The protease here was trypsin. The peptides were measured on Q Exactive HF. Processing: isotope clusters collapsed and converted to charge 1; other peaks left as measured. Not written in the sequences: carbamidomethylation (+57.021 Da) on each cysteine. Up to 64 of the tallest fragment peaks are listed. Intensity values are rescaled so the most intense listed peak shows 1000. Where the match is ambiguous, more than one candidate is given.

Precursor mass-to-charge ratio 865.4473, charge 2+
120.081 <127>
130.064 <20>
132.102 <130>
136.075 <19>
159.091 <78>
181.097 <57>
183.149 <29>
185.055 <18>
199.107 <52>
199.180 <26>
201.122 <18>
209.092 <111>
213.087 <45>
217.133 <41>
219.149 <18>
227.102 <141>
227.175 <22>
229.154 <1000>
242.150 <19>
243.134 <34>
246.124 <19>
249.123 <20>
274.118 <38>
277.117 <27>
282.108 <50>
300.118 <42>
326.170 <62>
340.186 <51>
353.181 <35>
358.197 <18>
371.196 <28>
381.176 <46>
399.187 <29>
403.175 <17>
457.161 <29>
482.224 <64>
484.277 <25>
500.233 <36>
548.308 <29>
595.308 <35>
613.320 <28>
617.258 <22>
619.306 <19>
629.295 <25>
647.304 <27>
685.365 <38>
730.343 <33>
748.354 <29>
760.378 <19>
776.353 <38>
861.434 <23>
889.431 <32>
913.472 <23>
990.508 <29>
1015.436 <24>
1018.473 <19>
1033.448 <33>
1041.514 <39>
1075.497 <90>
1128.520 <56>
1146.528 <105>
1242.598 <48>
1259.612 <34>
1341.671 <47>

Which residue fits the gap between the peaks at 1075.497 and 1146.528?
Gap 71.031: alanine (A), residue mass 71.037.

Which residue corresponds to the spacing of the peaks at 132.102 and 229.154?
The distance between the peaks is 97.052, which fits the residue mass of proline (P), 97.053.

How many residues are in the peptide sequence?
Length: 16 residues.

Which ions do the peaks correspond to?
229.15 (y2) | 227.10 (internal EP) | 132.10 (y1) | 120.08 (imm(F)) | 209.09 (internal EP-H2O) | 1146.53 (b11) | 1075.50 (b10) | 326.17 (b3) | 1128.52 (b11-H2O) | 199.11 (internal EP-CO) | 340.19 (y3-H2O) | 282.11 (internal PDS-H2O) | 213.09 (internal PD) | 300.12 (internal PDS) | 500.23 (internal PDSVT) | 595.31 (b6-H2O) | 243.13 (internal IE) | 1259.61 (b12) | 889.43 (b8) | 399.19 (internal PDSV) | 183.15 (a2) | 613.32 (b6) | 647.30 (internal PDSVTF) | 277.12 (internal FE) | 199.18 (internal LI-CO) | 861.43 (a8) | 227.18 (internal LI) | 249.12 (internal TF) | 242.15 (internal GAL) | 1018.47 (b9) | 760.38 (b7) | 201.12 (internal VT) | 358.20 (y3)

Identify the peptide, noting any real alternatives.
#1 LPDSVTFEEGALIEPL: 99%

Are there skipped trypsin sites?
Missed sites: 0.

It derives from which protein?
Sorbitol dehydrogenase (Sord, Q64442), residues 143 to 158.

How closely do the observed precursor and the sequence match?
The calculated value is m/z 865.4484, and the resulting error is -1.2 ppm.

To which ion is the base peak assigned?
m/z 229.154: y2, the last 2 residues (PL), charge 1+.